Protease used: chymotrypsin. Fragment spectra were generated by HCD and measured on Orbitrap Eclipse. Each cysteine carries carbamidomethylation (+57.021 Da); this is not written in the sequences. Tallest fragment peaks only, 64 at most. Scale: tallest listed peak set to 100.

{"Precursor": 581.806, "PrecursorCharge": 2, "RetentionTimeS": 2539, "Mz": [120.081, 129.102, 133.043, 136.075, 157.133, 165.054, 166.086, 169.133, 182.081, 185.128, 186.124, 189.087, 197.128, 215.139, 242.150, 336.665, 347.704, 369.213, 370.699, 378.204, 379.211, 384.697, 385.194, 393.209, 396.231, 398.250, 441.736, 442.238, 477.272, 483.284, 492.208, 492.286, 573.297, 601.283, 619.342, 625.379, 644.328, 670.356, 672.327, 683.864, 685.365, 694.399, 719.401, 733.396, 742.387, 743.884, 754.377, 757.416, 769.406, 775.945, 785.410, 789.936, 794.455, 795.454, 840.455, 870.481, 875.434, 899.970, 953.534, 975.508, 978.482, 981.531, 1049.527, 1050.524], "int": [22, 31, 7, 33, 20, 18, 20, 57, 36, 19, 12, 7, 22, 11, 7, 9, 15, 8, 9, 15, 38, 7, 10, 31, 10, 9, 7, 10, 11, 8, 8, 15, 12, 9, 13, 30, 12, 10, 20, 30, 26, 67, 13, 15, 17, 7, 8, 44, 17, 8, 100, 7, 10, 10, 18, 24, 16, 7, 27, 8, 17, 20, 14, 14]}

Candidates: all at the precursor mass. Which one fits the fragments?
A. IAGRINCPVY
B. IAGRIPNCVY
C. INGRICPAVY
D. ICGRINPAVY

IAGRINCPVY, option A. Totals of matched b and y ions: 12 for A, 8 for B, 4 for C and 4 for D.

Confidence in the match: confident, 99%
Matched peaks: 182.081 y1, 378.204 y3, 978.482 y8, 1049.527 y9, 185.128 b2, 242.150 b3, 398.250 b4, 625.379 b6, 785.410 b7, 393.209 b7++, 441.736 b8++, 981.531 b9, 384.697 b7-NH3++, 157.133 a2, 757.416 a7, 953.534 a9, 573.297 prec-NH3++, 133.043 imm(C(cam)), 136.075 imm(Y), 1050.524 y9 isotope